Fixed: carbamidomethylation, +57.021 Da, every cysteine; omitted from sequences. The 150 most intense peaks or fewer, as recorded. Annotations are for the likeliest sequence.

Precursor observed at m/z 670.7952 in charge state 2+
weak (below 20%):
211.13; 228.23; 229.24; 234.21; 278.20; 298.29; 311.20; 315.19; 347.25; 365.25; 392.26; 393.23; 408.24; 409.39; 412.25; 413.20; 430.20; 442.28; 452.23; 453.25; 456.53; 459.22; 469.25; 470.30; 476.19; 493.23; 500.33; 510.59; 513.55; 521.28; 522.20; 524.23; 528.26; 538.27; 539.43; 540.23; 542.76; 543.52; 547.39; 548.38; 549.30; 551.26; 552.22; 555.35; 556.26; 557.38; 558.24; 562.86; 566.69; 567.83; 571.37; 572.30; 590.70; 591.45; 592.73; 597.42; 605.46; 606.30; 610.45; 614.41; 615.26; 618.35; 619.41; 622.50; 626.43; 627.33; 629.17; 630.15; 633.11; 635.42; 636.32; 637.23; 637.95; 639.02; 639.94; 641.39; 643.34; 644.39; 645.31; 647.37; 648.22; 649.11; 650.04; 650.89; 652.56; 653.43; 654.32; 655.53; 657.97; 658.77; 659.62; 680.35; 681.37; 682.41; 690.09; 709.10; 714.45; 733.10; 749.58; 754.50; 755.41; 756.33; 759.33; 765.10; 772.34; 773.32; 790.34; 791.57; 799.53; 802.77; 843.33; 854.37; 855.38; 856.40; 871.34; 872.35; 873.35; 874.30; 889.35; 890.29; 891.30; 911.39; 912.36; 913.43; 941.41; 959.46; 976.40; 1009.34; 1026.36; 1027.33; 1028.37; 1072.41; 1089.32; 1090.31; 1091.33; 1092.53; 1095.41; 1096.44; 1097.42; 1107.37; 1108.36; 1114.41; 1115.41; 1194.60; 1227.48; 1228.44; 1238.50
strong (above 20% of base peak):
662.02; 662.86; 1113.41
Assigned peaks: y2 +SK = 234.21, b5 = 605.46, prec-H2O^2 = 662.02, b5 13C = 606.30
Top hit: [-17.0265]-QNSEYKNEMSK, secure, 98%
Theoretical neutral mass: 1339.5714 Da
Matched intensity: 25%
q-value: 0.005
Protein's organism: Magallana gigas
Stretches of unproven order: Q1-Y5, K6-M9, S10-K11

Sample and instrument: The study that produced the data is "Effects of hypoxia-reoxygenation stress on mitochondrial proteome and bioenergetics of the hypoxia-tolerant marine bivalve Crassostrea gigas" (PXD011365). The sample comes from Magallana gigas. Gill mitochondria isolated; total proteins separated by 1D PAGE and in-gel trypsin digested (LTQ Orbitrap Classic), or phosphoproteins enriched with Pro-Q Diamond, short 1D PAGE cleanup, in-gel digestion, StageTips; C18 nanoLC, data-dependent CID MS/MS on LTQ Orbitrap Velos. Recorded for this sample: material: gill mitochondria; extract: phosphoprotein-enriched mitochondrial proteins. Protease: trypsin. MS2 resolution: low (0.5 m/z tolerance).